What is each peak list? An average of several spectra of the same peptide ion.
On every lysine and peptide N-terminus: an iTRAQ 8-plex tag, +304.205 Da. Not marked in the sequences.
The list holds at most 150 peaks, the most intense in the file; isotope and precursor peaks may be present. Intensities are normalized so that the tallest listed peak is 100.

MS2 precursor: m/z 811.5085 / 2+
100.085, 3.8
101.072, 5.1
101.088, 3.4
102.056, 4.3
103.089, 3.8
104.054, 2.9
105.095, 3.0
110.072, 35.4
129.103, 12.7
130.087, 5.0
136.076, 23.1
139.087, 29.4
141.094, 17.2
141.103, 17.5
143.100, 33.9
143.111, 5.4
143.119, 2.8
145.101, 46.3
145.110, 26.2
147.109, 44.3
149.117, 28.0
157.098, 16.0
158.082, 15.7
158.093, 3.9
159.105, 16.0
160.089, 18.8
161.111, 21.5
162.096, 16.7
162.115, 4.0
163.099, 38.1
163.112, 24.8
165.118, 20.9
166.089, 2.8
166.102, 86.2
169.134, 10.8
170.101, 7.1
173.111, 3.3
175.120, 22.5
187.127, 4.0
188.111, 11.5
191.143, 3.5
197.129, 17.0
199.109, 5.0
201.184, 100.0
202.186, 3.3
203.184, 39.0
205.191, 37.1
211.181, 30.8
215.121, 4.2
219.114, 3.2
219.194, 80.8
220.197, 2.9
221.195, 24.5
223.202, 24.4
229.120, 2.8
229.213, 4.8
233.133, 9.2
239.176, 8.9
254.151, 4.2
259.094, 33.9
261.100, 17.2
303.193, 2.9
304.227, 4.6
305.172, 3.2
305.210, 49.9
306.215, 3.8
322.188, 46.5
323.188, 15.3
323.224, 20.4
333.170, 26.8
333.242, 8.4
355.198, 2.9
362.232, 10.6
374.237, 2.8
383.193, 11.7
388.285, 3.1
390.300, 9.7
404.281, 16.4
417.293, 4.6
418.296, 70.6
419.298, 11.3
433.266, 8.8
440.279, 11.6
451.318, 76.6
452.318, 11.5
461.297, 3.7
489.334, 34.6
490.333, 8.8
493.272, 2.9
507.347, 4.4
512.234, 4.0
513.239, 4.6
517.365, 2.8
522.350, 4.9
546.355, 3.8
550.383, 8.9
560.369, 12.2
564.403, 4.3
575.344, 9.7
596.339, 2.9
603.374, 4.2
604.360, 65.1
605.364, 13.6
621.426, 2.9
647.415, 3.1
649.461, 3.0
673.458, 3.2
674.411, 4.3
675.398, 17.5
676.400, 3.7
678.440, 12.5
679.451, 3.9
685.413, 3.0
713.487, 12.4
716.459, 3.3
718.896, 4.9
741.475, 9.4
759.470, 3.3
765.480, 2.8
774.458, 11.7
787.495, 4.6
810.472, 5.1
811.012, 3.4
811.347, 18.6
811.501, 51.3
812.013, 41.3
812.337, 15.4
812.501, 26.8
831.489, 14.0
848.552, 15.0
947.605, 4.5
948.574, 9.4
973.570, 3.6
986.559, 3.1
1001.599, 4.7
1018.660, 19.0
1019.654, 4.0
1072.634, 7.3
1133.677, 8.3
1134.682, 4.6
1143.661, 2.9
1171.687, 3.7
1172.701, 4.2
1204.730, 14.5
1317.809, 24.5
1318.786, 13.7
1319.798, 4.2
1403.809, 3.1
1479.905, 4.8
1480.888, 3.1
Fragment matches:
451.32,y1+
550.38,y2+
621.43,y3+
678.44,y4+
848.55,y6+
947.61,y7+
1018.66,y8+
1133.68,y9+
1204.73,y10+
418.30,b1+
489.33,b2+
604.36,b3+
675.40,b4+
774.46,b5+
831.49,b6+
1001.60,b8+
1072.63,b9+
1171.69,b10+
390.30,a1+
811.50,prec++
305.21,cleaved tag
306.22,cleaved tag isotope
419.30,b1+ isotope
452.32,y1+ isotope
490.33,b2+ isotope
605.36,b3+ isotope
676.40,b4+ isotope
679.45,y4+ isotope
812.01,prec++ isotope
812.50,prec++ 2nd isotope
1019.65,y8+ isotope
1134.68,y9+ isotope
1172.70,b10+ isotope
Candidates, best first:
  LAN[Deamidated]AVGIGAVK | 0.99
Share of listed intensity explained: 29%
Bond coverage: 10 of 10
Protein: Arginine--tRNA ligase (argS, P11875)
Protein positions: 420-430
Order not fixed by the main ion series: none

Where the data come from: The sample under study is from Escherichia coli. Fragmentation: HCD.